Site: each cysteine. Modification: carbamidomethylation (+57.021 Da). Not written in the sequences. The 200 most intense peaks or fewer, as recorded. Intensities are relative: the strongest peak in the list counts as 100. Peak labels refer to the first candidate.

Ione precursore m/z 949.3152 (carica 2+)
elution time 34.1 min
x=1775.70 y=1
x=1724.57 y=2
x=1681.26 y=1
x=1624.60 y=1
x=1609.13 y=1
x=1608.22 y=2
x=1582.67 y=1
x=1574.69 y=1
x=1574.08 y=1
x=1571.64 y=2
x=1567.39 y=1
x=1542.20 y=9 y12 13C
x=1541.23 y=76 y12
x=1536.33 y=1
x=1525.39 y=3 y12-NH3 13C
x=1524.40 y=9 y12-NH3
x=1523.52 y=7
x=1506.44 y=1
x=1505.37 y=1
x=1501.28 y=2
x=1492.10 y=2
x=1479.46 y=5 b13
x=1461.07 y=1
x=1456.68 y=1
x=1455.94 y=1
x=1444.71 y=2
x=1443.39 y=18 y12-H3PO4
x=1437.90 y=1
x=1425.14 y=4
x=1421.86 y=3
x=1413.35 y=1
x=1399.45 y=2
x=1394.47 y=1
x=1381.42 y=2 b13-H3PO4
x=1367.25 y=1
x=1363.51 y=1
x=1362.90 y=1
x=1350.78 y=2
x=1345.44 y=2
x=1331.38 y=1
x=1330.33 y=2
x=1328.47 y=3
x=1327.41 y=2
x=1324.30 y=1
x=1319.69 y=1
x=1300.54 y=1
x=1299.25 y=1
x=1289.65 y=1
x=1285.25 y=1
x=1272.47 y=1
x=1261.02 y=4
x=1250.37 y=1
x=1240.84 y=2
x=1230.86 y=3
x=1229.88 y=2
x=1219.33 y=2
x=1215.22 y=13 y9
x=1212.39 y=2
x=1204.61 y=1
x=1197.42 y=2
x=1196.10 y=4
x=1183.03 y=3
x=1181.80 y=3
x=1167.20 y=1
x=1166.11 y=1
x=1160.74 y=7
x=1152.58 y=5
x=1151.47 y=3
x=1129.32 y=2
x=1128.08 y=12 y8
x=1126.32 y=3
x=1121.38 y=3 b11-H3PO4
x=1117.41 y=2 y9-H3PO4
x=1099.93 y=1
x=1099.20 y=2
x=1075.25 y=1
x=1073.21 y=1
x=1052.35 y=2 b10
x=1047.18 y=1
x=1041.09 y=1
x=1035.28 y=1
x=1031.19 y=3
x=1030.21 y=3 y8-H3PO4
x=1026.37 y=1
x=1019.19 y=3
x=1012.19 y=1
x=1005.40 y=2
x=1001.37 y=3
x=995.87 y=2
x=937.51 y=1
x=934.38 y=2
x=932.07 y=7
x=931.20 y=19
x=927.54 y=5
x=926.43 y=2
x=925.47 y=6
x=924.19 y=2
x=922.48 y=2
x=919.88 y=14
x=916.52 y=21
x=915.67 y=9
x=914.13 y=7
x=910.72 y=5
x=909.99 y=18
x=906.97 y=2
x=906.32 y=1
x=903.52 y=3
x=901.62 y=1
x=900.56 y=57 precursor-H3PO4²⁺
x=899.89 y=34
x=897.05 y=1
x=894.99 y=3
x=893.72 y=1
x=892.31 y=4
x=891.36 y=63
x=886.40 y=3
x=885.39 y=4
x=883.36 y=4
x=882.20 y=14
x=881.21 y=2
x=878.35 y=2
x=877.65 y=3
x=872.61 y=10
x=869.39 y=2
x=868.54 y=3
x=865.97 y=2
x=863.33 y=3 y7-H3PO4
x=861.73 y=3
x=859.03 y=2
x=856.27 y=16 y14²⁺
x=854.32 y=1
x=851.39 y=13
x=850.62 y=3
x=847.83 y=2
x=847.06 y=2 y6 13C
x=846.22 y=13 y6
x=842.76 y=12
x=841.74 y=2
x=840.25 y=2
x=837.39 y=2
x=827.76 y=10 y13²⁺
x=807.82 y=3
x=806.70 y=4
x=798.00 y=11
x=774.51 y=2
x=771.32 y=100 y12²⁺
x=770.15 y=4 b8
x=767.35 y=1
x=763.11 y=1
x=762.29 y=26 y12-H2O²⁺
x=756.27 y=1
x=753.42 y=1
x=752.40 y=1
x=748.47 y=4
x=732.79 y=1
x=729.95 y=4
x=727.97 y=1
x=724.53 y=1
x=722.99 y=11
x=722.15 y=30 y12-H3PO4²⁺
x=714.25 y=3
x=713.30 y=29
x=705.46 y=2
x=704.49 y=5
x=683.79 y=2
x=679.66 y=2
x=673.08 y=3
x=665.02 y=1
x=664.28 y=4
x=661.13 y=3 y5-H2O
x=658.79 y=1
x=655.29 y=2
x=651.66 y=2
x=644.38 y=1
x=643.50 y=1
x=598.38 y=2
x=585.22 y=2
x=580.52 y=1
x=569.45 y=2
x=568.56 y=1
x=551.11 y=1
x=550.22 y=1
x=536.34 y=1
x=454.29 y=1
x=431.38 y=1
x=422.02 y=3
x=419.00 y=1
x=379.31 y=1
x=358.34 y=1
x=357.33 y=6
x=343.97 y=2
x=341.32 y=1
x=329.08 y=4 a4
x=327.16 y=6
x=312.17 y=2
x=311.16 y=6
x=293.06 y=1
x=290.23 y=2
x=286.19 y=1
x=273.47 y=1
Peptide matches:
1. ADGIPNDSS(ph)DS(ph)EMEDR 85%
2. ADGIPNDS(ph)SDS(ph)EMEDR 15%
The fragments leave the site open.
Protein: 3'-5' RNA helicase YTHDC2 (Ythdc2, B2RR83) | Species: Mus musculus

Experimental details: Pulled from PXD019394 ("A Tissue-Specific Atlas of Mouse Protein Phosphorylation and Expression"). The sample analysed here came from Mus musculus. Sample conditions: run type: fraction series; material: testis; extract: phosphopeptides, SCX-IMAC enrichment; fraction: 2. Digestion protease: trypsin. MS/MS on LTQ Orbitrap, fragmentation by CID. Fragment m/z values are accurate only to about 0.5.